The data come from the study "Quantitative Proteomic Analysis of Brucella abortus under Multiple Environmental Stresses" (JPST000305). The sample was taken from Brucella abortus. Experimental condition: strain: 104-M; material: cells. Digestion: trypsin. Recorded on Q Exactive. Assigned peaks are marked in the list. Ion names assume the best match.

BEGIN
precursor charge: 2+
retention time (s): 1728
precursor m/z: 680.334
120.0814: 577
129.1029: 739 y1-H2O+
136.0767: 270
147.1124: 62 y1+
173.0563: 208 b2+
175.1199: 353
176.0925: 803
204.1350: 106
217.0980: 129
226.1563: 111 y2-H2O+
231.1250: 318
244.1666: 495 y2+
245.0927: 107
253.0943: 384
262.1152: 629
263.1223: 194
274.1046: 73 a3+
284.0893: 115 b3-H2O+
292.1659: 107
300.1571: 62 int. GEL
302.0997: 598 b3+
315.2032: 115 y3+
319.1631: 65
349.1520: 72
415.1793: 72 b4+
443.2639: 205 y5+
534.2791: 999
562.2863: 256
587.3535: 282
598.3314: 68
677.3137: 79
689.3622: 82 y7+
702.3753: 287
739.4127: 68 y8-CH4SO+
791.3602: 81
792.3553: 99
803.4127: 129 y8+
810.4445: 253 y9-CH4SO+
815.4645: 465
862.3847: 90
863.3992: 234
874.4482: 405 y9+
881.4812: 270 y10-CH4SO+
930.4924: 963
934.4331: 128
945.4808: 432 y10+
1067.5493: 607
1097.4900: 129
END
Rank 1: DGELAANM[+15.9949]VGAAPK [confident]
Backbone bonds with an ion: 10 of 13
Organism: Brucella abortus
Observed mass: 1358.653 Da